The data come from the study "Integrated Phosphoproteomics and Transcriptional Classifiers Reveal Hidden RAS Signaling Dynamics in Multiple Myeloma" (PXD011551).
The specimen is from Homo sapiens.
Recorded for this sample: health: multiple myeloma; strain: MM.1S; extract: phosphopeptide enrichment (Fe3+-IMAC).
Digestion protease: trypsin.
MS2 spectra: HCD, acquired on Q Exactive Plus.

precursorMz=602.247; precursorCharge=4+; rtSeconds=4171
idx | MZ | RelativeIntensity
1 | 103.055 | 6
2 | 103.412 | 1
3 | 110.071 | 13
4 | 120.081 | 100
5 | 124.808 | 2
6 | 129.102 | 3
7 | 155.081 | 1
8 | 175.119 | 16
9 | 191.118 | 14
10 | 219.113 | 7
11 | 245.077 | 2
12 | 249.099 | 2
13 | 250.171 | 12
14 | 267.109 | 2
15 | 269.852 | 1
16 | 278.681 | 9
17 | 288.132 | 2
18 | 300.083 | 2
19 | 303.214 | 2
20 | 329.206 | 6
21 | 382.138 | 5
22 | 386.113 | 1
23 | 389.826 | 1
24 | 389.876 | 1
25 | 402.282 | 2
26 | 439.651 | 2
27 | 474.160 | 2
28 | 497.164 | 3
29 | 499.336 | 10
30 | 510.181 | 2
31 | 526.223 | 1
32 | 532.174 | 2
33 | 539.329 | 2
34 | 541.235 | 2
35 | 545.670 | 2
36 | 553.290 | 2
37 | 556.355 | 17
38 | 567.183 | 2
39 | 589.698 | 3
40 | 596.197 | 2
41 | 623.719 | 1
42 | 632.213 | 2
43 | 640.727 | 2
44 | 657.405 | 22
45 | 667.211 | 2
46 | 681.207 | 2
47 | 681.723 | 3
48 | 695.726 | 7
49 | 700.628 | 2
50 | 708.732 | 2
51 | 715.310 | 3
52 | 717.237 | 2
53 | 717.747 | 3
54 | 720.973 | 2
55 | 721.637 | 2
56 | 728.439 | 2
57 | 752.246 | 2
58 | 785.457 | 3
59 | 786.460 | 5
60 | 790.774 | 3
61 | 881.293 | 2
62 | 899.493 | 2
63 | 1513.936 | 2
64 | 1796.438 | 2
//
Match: FAS(+79.97)DDEHDEHDENGATGPVKR
Estimated probability: 99%
Molecular formula: C95H141N30O42P | Share of listed intensity explained: 75% | Cleavages seen: 10 of 20 | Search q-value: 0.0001 | Observed mass: 2404.959 Da | Residues the ladder does not order: F1-A2, D4-N13
Interpreted peaks: 175.119 = y1; 303.214 = y2; 402.282 = y3; 499.336 = y4; 250.171 = y4^2; 556.355 = y5; 278.681 = y5^2; 657.405 = y6; 329.206 = y6^2; 728.439 = y7; 785.457 = y8; 219.113 = b2; 386.113 = b3; 539.329 = y5-17; 288.132 = b3-98; 640.727 = b11-98^2; 790.774 = b14-98^2; 191.118 = a2; 155.081 = internal-GP; 245.077 = internal-DE; 249.099 = internal-EH-18; 267.109 = internal-EH; 382.138 = internal-DEH; 497.164 = internal-DDEH; 110.071 = imm(H); 120.081 = imm(F)